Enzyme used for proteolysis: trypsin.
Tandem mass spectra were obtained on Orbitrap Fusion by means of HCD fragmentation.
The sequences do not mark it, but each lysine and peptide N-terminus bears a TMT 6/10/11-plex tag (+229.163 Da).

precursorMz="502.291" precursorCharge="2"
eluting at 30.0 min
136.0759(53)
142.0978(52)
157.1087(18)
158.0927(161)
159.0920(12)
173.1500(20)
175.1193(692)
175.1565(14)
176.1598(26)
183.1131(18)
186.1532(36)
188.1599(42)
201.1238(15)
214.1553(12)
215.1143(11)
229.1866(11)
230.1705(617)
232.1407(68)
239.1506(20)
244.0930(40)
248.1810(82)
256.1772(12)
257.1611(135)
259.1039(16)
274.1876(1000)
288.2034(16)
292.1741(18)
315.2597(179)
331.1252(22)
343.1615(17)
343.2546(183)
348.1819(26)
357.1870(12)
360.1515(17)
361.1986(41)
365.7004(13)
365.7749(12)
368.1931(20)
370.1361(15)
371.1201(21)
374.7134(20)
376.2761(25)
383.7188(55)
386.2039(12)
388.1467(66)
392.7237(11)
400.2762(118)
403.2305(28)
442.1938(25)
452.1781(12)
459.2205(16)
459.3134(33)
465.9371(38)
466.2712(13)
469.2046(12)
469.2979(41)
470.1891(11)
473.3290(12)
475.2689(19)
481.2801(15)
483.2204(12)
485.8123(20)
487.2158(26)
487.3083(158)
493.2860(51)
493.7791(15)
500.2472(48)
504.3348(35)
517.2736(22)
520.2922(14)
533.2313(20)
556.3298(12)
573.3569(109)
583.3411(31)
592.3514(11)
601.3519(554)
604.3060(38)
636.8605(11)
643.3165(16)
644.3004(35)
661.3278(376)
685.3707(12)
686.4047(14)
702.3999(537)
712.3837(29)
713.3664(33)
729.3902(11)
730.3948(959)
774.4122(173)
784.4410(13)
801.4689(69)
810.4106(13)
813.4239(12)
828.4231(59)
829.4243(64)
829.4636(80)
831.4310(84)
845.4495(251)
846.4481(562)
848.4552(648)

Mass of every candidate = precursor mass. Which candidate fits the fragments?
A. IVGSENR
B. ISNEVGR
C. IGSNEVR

C, IGSNEVR. Per candidate, the matched b and y ions number 4 for A, 5 for B and 12 for C.

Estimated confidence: confident, 99%
Ions assigned: 157.1087 -> y1-H2O, 158.0927 -> y1-NH3, 175.1193 -> y1, 230.1705 -> tag ion, 244.0930 -> internal NE, 256.1772 -> y2-H2O, 257.1611 -> y2-NH3, 259.1039 -> internal GSN, 274.1876 -> y2, 315.2597 -> a1, 331.1252 -> internal SNE, 343.1615 -> internal NEV, 343.2546 -> b1, 386.2039 -> y3-NH3, 388.1467 -> internal GSNE, 400.2762 -> b2, 403.2305 -> y3, 459.3134 -> a3, 469.2979 -> b3-H2O, 487.3083 -> b3, 493.2860 -> prec-H2O++, 493.7791 -> prec-NH3++, 500.2472 -> y4-NH3, 517.2736 -> y4, 573.3569 -> a4, 583.3411 -> b4-H2O, 601.3519 -> b4, 604.3060 -> y5, 643.3165 -> y6-H2O, 644.3004 -> y6-NH3, 661.3278 -> y6, 702.3999 -> a5, 712.3837 -> b5-H2O, 713.3664 -> b5-NH3, 730.3948 -> b5, 801.4689 -> a6, 829.4636 -> b6